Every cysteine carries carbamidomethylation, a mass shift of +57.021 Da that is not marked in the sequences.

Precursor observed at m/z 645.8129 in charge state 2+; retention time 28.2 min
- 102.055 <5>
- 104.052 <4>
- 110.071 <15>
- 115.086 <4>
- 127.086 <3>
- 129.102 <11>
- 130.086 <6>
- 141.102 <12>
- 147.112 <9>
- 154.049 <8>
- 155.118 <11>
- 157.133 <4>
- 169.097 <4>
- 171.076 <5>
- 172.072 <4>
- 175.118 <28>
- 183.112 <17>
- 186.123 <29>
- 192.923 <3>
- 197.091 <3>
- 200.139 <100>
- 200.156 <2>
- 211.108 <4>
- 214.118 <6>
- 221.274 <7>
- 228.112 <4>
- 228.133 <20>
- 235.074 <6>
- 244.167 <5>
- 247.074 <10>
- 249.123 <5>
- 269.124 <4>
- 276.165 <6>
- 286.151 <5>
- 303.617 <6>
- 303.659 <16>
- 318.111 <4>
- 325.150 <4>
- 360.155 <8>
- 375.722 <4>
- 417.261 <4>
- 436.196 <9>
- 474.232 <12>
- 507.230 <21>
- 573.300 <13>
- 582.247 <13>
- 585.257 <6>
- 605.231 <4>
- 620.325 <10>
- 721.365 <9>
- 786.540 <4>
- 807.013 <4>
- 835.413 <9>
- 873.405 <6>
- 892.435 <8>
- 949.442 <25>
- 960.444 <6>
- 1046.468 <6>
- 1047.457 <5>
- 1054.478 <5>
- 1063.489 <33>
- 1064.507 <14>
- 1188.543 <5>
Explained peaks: 175.118 y(1); 276.165 y(2); 436.196 y(3); 507.230 y(4); 620.325 y(5); 721.365 y(6); 835.413 y(7); 892.435 y(8); 949.442 y(9); 1063.489 y(10); 228.133 b(2); 1046.468 y(10)-NH3; 211.108 b(2)-NH3; 325.150 b(3)-NH3; 200.139 a(2); 172.072 int. NG
Top candidate: NINGGNTLACTR (prob. 99%)
Modifications: only the fixed ones | Chemical formula: C50H87N19O19S | Calculated monoisotopic mass: 1289.6146 Da | Mass error: -2.6 ppm | Bond coverage: 10 of 11 | Protein: Succinate dehydrogenase [ubiquinone] iron-sulfur subunit, mitochondrial (SDHB, P21912) | Protein positions: 104-115 | Organism: Homo sapiens | Residues the ladder does not order: N1-I2

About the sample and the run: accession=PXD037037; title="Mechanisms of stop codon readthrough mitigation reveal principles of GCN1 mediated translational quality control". The study's record names Caenorhabditis elegans and Homo sapiens. Proteolysis: trypsin. Instrument = Q Exactive HF; fragmentation = HCD.